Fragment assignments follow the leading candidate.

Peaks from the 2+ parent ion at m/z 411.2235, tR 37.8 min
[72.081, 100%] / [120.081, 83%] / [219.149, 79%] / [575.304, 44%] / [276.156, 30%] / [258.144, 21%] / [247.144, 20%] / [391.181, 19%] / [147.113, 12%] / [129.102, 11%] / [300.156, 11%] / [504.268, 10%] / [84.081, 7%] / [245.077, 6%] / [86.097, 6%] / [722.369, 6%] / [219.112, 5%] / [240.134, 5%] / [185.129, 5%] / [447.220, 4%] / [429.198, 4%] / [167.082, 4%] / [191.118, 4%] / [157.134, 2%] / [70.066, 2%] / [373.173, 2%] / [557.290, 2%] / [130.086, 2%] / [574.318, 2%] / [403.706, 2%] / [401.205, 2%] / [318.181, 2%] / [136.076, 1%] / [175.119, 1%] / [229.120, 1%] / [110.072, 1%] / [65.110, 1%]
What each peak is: immonium V 72.081, immonium F 120.081, a2+ 219.149, y5+ 575.304, y2+ 276.156, y2-H2O+ 258.144, b2+ 247.144, y3+ 391.181, y1+ 147.113, y1-H2O+ 129.102, int ALD 300.156, y4+ 504.268, immonium K-NH3 84.081, int DQ[Deamidated] 245.077, immonium L/I 86.097, y6+ 722.369, int FA 219.112, int AL 185.129, int FALD 447.220, int ALDQ[Deamidated] 429.198, int FA-CO 191.118, int AL-CO 157.134, y3-H2O+ 373.173, y5-H2O+ 557.290, y1-NH3+ 130.086, b3+ 318.181, int LD 229.120
Candidate: VFALDQ[Deamidated]K
Assignment confidence: 99%
Theoretical neutral mass: 820.4331 Da
Mass error: -0.8 ppm
Matched intensity: 96%
Residues the ladder does not order: none

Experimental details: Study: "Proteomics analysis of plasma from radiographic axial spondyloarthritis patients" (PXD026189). The origin of the sample is Homo sapiens. Sample details: material: depleted plasma; treatment: adalimumab; clinical group: axial spondyloarthritis, non-responder. The digest was prepared with trypsin. Instrument for these spectra: Q Exactive HF.